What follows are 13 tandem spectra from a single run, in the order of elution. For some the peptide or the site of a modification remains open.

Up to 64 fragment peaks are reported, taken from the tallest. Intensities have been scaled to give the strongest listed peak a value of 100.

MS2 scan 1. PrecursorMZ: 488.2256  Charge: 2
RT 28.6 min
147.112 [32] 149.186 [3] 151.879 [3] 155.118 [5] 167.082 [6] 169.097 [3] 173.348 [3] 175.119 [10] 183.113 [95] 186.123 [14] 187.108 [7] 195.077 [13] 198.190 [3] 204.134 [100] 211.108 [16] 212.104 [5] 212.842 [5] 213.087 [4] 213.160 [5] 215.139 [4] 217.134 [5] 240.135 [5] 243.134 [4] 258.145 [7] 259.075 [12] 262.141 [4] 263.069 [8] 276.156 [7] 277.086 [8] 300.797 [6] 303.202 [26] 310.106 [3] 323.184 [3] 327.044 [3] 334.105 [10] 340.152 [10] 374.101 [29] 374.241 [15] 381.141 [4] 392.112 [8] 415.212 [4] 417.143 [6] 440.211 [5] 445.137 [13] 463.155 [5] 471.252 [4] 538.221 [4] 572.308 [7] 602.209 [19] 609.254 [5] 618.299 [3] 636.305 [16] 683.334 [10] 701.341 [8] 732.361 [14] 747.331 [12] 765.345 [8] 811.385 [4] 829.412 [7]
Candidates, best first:
#1 (pyro)-EVEM(ox)DAVGK - 75%
#2 another sequence or form - 25%
Fragment matches:
- 147.112: y1
- 183.113: a2
- 186.123: y2-H2O
- 187.108: y2-NH3
- 204.134: y2
- 211.108: b2
- 259.075: EM(ox)-H2O internal
- 263.069: M(ox)D internal
- 277.086: EM(ox) internal
- 303.202: y3
- 334.105: M(ox)DA internal
- 340.152: b3
- 374.101: EM(ox)D-H2O internal
- 374.241: y4
- 392.112: EM(ox)D internal
- 471.252: y5-H2O
- 572.308: y6-CH4SO
- 602.209: b5
- 609.254: b6-CH4SO
- 618.299: y6-H2O
- 636.305: y6
- 747.331: y7-H2O
- 765.345: y7

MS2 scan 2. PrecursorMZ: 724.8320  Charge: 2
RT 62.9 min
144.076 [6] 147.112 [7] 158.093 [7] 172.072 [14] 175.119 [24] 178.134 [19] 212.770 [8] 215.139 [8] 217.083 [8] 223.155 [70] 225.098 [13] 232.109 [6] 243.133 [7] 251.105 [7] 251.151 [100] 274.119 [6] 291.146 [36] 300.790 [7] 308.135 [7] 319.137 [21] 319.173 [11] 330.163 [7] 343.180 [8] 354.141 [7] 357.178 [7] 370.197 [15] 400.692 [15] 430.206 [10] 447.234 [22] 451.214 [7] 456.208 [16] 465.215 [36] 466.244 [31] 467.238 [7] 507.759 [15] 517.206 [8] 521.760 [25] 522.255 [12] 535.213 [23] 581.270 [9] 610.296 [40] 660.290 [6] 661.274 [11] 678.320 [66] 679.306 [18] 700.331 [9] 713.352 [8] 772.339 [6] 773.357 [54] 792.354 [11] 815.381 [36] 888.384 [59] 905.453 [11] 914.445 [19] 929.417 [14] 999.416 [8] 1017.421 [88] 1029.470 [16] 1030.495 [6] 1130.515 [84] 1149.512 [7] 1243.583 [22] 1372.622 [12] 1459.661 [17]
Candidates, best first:
#1 (cam)-NFTDVHPDYGAR - 85%
#2 another sequence or form - 15%
Calculated mass: 1447.6480 Da
Organism: Rattus norvegicus
Fragment matches:
- 144.076: a1
- 158.093: y1-NH3
- 172.072: b1
- 175.119: y1
- 291.146: a2
- 319.137: b2
- 466.244: y4
- 517.206: b4-H2O
- 535.213: b4
- 581.270: y5
- 678.320: y6
- 815.381: y7
- 914.445: y8
- 1029.470: y9
- 1130.515: y10

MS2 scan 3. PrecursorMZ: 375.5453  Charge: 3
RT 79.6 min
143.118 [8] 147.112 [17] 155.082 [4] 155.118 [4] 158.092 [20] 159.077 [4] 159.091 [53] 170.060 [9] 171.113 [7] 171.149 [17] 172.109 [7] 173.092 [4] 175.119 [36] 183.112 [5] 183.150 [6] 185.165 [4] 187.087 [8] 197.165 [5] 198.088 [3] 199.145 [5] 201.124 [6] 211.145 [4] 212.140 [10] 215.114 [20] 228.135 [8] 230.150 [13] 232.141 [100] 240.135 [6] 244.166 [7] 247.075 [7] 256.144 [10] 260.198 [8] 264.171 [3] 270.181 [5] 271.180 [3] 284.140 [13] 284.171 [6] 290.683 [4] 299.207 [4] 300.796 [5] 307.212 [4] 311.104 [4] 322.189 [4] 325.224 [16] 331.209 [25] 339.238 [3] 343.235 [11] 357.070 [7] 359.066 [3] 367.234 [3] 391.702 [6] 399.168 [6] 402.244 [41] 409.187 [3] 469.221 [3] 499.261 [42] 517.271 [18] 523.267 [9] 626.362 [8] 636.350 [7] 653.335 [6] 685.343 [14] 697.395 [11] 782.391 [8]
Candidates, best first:
#1 TKLPWD(-h2o)AVGR - 90%
Calculated mass: 1123.6138 Da
Organism: Rattus norvegicus
Fragment matches:
- 143.118: AV-CO internal
- 158.092: y1-NH3
- 159.091: immonium W
- 171.113: AV internal
- 175.119: y1
- 183.150: LP-CO internal
- 211.145: LP internal
- 212.140: b2-H2O
- 215.114: y2-NH3
- 228.135: AVG internal
- 230.150: b2
- 232.141: y2
- 256.144: PW-CO internal
- 284.140: PW internal
- 325.224: b3-H2O
- 331.209: y3
- 339.238: KLP internal
- 343.235: b3
- 391.702: y7++
- 402.244: y4
- 499.261: y5
- 626.362: b5
- 685.343: y6
- 782.391: y7

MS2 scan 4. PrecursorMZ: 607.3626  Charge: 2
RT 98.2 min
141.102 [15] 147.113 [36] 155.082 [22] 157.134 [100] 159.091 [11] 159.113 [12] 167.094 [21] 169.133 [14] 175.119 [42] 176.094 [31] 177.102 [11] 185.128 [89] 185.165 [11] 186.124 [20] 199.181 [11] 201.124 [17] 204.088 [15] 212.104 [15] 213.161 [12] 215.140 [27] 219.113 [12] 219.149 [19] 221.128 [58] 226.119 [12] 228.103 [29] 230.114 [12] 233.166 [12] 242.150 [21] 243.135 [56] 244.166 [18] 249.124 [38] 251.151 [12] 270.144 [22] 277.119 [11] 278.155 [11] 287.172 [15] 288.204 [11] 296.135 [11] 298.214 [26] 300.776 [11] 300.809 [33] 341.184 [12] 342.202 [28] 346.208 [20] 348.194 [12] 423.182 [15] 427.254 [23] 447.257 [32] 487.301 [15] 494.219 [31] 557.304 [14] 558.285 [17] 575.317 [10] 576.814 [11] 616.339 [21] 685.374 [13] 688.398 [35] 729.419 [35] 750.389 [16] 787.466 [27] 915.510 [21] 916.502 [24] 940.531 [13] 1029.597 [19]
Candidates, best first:
#1 AILEVLQTK(cam)AA - 75%
#2 another sequence or form - 25%
Fragment matches:
- 157.134: a2
- 185.128: b2
- 298.214: b3
- 342.202: LEV internal
- 346.208: y3
- 427.254: b4
- 447.257: y4
- 557.304: y5-H2O
- 558.285: y5-NH3
- 575.317: y5
- 688.398: y6
- 787.466: y7
- 916.502: y8
- 1029.597: y9

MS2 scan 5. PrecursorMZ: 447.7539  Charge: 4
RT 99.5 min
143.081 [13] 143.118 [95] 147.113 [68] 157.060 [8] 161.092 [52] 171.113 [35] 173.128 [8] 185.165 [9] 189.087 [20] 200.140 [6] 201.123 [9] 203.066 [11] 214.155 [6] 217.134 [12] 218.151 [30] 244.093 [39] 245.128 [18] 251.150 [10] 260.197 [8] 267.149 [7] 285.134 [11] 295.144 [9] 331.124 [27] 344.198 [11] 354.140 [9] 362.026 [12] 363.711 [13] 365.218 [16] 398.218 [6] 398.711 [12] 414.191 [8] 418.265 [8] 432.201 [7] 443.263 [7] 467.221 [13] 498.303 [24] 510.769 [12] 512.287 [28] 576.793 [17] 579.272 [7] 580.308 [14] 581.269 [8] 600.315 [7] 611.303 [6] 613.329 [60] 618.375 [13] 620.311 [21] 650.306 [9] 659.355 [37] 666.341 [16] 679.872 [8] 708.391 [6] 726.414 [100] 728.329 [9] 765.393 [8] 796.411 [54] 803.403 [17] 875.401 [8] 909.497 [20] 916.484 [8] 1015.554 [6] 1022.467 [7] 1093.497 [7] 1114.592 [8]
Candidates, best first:
#1 LGMKPFVVLHGYEAVK - 80%
#2 another sequence or form - 20%
Fragment matches:
- 143.118: a2
- 147.113: y1
- 171.113: b2
- 344.198: PFV internal
- 443.263: PFVV internal
- 666.341: y6
- 679.872: y12++
- 803.403: y7
- 916.484: y8
- 1015.554: y9

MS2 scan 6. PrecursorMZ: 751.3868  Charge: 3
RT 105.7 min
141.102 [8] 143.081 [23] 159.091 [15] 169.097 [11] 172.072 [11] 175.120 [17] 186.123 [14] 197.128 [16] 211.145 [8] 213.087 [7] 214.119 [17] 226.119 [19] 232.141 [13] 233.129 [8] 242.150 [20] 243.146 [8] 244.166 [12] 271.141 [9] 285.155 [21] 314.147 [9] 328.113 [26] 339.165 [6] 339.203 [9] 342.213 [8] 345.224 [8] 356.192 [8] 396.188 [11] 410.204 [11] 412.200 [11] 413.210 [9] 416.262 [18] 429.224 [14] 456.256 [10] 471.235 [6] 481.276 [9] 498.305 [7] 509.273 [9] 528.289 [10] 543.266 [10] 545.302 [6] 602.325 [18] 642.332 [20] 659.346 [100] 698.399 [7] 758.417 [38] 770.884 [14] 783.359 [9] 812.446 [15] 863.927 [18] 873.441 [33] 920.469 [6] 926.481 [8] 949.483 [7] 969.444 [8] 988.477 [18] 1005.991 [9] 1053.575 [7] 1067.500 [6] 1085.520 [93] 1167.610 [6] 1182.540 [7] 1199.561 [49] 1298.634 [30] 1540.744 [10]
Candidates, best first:
#1 AAVNGLWGK(cam)VNPDDVGGEALGR - 75%
#2 another sequence or form - 25%
Fragment matches:
- 143.081: b2
- 159.091: immonium W
- 172.072: NG internal
- 175.120: y1
- 186.123: VN-CO internal
- 213.087: PD internal
- 214.119: VN internal
- 232.141: y2
- 242.150: b3
- 243.146: GK(cam) internal
- 271.141: VNG internal
- 285.155: AVN internal
- 328.113: PDD internal
- 339.165: b4-NH3
- 342.213: GK(cam)V internal
- 345.224: y3
- 356.192: b4
- 396.188: b5-NH3
- 413.210: b5
- 416.262: y4
- 429.224: WGK(cam) internal
- 456.256: GK(cam)VN internal
- 471.235: NGLW internal
- 509.273: b6-NH3
- 528.289: WGK(cam)V internal
- 543.266: y11++
- 545.302: y5
- 602.325: y6
- 659.346: y7
- 758.417: y8
- 770.884: y15++
- 863.927: y16++
- 873.441: y9
- 920.469: y17++
- 988.477: y10
- 1005.991: y19++
- 1053.575: b10
- 1067.500: y11-H2O
- 1085.520: y11
- 1167.610: b11
- 1182.540: y12-NH3
- 1199.561: y12
- 1298.634: y13

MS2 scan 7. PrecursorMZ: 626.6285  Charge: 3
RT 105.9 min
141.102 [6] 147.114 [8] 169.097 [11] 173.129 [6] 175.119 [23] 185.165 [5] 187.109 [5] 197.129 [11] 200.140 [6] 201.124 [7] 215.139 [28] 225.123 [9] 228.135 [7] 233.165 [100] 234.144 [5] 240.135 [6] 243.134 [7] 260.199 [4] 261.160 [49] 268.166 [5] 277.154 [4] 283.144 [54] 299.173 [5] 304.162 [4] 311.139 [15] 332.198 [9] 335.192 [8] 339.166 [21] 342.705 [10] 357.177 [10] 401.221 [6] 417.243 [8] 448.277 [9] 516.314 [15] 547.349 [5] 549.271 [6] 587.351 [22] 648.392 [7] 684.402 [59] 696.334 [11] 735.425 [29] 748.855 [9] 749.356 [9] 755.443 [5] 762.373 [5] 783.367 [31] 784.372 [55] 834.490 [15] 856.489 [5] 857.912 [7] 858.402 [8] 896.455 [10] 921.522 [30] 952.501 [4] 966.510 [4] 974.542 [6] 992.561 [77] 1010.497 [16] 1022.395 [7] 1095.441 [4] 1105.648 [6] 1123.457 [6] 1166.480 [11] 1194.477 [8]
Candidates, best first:
#1 YFAGTMAEETAPAVLER, carrying a sodium ion in place of a proton (+21.982 Da) at an undetermined site - 90%
Organism: Rattus norvegicus
Fragment matches:
- 175.119: y1
- 240.135: APA internal
- 268.166: PAV internal
- 283.144: a2
- 304.162: y2
- 311.139: b2
- 342.705: y6++
- 417.243: y3
- 516.314: y4
- 587.351: y5
- 684.402: y6
- 748.855: y14++
- 749.356: y14++ 13C
- 755.443: y7
- 784.372: y15++
- 856.489: y8
- 857.912: y16++
- 1022.395: b9
- 1166.480: a11
- 1194.477: b11

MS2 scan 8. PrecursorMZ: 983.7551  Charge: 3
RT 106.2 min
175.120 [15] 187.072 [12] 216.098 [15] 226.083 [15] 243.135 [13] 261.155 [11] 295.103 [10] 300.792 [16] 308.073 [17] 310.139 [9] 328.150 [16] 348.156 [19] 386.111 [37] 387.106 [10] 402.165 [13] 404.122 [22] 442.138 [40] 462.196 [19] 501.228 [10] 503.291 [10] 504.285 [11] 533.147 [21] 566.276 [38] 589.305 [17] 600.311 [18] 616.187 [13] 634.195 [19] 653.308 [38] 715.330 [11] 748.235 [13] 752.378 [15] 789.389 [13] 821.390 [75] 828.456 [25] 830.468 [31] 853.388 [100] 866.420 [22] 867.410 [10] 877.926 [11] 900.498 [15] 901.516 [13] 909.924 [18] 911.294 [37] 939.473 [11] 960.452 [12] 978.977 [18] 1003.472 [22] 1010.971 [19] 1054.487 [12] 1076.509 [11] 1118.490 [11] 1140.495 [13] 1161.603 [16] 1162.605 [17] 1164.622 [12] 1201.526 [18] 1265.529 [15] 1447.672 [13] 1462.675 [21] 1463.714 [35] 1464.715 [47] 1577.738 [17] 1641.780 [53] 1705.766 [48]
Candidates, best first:
#1 ENC(cam)M(ox)TNYTTIPTEIM(diox)DHNVSPFMR - 25%
#2 ENC(cam)M(ox)TNYTTIPTEIMDHNVSPFM(diox)R - 10%
#3 another sequence or form - 65%
The fragments leave the site open.
Fragment matches, assuming the first:
- 175.120: y1
- 216.098: a2
- 226.083: b2-H2O
- 310.139: PTE-H2O internal
- 328.150: PTE internal
- 386.111: b3-H2O
- 404.122: b3
- 533.147: b4-H2O
- 634.195: b5-H2O
- 748.235: b6-H2O
- 853.388: y14++
- 909.924: y15++
- 911.294: b7-H2O
- 960.452: y16++
- 1010.971: y17++
- 1265.529: y10
- 1705.766: y14

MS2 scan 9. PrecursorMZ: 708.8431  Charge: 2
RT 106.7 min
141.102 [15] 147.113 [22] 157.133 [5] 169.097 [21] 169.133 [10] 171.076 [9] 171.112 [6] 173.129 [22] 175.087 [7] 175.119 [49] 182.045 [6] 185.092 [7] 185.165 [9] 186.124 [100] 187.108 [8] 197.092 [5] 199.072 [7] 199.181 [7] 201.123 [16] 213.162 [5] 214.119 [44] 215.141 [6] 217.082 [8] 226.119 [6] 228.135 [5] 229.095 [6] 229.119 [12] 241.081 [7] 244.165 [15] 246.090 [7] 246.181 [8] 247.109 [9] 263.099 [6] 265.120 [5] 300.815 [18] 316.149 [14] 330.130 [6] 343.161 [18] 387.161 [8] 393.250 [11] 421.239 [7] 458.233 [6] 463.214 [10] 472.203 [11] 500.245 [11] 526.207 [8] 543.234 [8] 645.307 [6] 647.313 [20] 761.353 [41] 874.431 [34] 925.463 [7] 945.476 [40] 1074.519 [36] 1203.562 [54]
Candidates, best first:
#1 NVEEAINFIN(-nh3)DR - 70%
#2 another sequence or form - 30%
Fragment matches:
- 175.119: y1
- 186.124: a2
- 197.092: b2-NH3
- 201.123: VE-CO internal
- 214.119: b2
- 228.135: IN internal
- 229.119: VE internal
- 330.130: EEA internal
- 343.161: b3
- 387.161: y3
- 472.203: b4
- 500.245: y4
- 526.207: b5-NH3
- 543.234: b5
- 647.313: y5
- 761.353: y6
- 874.431: y7
- 945.476: y8
- 1074.519: y9
- 1203.562: y10

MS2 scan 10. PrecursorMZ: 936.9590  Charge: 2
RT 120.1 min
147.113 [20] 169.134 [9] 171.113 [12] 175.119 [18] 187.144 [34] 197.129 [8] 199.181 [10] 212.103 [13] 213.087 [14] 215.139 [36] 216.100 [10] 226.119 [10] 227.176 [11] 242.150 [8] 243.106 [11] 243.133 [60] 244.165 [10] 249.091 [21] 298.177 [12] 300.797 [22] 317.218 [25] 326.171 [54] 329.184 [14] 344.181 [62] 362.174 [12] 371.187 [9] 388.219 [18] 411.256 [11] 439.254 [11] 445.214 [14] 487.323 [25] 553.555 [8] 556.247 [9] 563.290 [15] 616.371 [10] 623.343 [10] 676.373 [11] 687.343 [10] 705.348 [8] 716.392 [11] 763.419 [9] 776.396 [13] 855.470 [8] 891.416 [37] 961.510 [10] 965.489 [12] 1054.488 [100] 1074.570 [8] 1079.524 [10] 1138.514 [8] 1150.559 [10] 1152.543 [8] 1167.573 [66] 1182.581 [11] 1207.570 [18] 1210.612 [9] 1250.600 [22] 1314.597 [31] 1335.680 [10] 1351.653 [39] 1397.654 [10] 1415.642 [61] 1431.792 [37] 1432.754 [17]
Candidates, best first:
#1 IETITM(ox)IYDC(cam)EGLGLK at M+1 - 99%
Calculated mass: 1870.9056 Da
Organism: Rattus norvegicus
Fragment matches:
- 147.113: y1
- 171.113: GL internal
- 215.139: a2
- 243.133: b2
- 249.091: TM(ox) internal
- 317.218: y3
- 326.171: b3-H2O
- 344.181: b3
- 362.174: ITM(ox) internal
- 439.254: b4-H2O
- 487.323: y5
- 616.371: y6
- 687.343: b6-H2O
- 705.348: b6
- 776.396: y7
- 891.416: y8
- 1054.488: y9
- 1167.573: y10
- 1250.600: y11-CH4SO
- 1314.597: y11
- 1351.653: y12-CH4SO
- 1397.654: y12-H2O
- 1415.642: y12

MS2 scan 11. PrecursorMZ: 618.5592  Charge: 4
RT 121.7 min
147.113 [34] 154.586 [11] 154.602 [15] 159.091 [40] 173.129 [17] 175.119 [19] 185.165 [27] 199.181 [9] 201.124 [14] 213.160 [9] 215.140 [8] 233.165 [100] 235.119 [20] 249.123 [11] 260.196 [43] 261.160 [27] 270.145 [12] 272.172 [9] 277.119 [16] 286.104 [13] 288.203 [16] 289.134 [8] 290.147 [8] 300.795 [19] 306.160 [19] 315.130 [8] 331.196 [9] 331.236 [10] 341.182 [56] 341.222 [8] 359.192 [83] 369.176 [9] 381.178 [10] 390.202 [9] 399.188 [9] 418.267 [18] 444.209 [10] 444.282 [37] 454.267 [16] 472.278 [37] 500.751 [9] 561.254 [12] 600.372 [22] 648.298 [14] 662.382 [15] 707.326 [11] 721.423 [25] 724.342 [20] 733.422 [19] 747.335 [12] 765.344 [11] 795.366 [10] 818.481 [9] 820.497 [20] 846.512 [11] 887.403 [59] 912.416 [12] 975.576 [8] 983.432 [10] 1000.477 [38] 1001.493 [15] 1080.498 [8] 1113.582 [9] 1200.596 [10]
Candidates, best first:
#1 FLWFPHTENVSIIYQD(-h2o)HTNK - 20%
#2 FLWFPHTENVSIIYQDHT(-h2o)NK - 10%
#3 another sequence or form - 70%
The fragments leave the site open.
Fragment matches, assuming the first:
- 147.113: y1
- 159.091: immonium W
- 233.165: a2
- 261.160: b2
- 444.209: y7++
- 500.751: y8++
- 724.342: y6
- 887.403: y7
- 1000.477: y8
- 1113.582: y9
- 1200.596: y10

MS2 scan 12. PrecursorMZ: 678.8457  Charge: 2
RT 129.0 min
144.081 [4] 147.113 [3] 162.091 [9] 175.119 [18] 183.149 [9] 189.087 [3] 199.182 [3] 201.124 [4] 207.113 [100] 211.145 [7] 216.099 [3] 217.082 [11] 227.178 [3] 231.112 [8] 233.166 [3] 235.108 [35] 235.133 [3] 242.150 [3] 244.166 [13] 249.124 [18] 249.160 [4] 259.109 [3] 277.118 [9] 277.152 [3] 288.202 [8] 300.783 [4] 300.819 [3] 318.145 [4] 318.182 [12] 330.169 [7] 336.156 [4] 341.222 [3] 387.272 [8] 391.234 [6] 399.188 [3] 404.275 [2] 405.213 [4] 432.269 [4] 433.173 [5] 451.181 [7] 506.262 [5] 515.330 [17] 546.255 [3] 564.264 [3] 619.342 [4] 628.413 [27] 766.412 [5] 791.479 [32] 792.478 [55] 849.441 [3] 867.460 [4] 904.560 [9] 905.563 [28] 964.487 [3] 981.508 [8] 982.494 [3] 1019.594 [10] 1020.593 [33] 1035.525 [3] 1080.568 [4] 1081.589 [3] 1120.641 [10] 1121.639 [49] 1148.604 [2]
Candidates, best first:
#1 EFVNTFIDFPK - 90%
Calculated mass: 1355.6762 Da
Fragment matches:
- 147.113: y1
- 244.166: y2
- 249.124: a2
- 259.109: b2-H2O
- 277.118: b2
- 391.234: y3
- 506.262: y4
- 619.342: y5
- 766.412: y6
- 849.441: y7-H2O
- 867.460: y7
- 964.487: y8-NH3
- 981.508: y8
- 1080.568: y9

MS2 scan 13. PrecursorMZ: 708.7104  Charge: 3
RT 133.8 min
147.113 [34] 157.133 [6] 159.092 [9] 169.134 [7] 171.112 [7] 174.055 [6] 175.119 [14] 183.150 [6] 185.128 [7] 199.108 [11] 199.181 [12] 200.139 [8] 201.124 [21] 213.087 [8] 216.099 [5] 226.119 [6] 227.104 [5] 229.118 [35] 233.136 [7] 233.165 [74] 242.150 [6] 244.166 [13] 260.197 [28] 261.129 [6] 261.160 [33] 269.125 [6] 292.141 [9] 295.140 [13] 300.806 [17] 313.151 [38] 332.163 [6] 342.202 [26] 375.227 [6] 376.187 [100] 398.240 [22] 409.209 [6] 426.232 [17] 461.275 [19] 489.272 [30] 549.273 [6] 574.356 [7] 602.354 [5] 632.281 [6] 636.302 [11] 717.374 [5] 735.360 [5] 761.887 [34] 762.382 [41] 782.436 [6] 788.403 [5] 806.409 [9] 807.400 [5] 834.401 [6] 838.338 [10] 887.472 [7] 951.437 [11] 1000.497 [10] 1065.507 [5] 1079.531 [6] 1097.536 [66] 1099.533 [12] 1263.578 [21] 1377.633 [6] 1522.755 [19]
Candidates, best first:
#1 FIDLIPTNLPH(cam)AVTC(cam)DIK - 90%
Calculated mass: 2123.1085 Da
Fragment matches:
- 147.113: y1
- 171.112: AV internal
- 199.108: PT internal
- 201.124: VT internal
- 216.099: TN internal
- 229.118: ID internal
- 233.165: a2
- 260.197: y2
- 261.160: b2
- 292.141: PH(cam) internal
- 295.140: PTN-H2O internal
- 313.151: PTN internal
- 342.202: IDL internal
- 375.227: y3
- 376.187: b3
- 426.232: IPTN internal
- 461.275: a4
- 489.272: b4
- 549.273: y9++
- 574.356: a5
- 602.354: b5
- 636.302: y5
- 761.887: y13++
- 762.382: y13++ 13C
- 788.403: y7-H2O
- 806.409: y7
- 1000.497: y8
- 1079.531: y9-H2O
- 1097.536: y9
- 1522.755: y13

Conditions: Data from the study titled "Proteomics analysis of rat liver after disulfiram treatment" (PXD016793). Organism(s): Rattus norvegicus. The study asks how long-term dietary disulfiram changes the liver proteome in relation to its anti-obesity effects. Male Sprague-Dawley rats were fed standard diet alone or supplemented with a low or high dose of disulfiram for 12 weeks (8 per group). Livers were analysed by label-free proteomics. Sample details: strain: Sprague-Dawley; material: liver; treatment: none (standard diet alone); dose: 0 mg/kg body weight; medium: standard diet; time: 12 weeks. Proteolytic enzyme: trypsin. Instrument used: Q Exactive. Fragmentation used: HCD.